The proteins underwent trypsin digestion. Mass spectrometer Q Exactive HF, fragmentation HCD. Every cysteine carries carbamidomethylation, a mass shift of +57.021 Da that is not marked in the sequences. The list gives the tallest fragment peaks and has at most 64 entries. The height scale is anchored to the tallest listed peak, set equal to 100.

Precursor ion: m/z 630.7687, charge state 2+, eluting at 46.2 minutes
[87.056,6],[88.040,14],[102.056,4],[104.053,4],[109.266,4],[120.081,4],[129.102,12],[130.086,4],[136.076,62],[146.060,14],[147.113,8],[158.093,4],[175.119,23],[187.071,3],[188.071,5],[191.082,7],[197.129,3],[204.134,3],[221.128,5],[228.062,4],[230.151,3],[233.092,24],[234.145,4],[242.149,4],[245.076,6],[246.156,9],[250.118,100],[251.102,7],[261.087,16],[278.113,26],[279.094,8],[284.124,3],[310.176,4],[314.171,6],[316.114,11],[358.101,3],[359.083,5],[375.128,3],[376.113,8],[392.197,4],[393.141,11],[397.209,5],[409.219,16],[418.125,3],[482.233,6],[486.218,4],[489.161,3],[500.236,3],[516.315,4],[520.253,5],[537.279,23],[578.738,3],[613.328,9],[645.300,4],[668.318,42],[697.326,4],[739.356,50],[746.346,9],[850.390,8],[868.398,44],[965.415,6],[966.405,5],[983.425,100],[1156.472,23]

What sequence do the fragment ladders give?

The precursor, m/z 630.7687 with charge state 2+, has neutral mass 1259.523 Da.

In the y series, reading runs from the C-terminus and begins at water plus a proton (19.018):
y1 175.119: +156.101 = R
y2 246.156: +71.037 = A
y3 409.219: +163.063 = Y
y4 537.279: +128.060 = Q
y5 668.318: +131.039 = M
y6 739.356: +71.038 = A
y7 868.398: +129.042 = E
y8 983.425: +115.027 = D
Intact peptide (MH+) less the final y ion: 277.11 = a gap, perhaps N + Y

b ions, from the N-terminus, starting at a proton (1.007):
b2 278.113: +277.106 = a gap, perhaps N + Y
b3 393.141: +115.028 = D

So far the sequence reads {277.106}DEAMQYAR, with masses in place of the unread parts.

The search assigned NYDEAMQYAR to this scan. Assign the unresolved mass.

NY weighs 277.106, for the gap of 277.106.
The whole peptide comes to 1259.524 Da, against 1259.523 measured.

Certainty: 0.99
Fragment annotation:
a1	87.056
Imm-D	88.040
Imm-E	102.056
Imm-M	104.053
Imm-Y	136.076
y1-NH3	158.093
y1	175.119
internal-DE	245.076
y2	246.156
a2	250.118
b2-NH3	261.087
b2	278.113
internal-DEA	316.114
b3-H2O	375.128
b3-NH3	376.113
y3-NH3	392.197
b3	393.141
y3	409.219
y4-NH3	520.253
y4	537.279
y5	668.318
y6	739.356
y7-H2O	850.390
y7	868.398
y8-H2O	965.415
y8-NH3	966.405
y8	983.425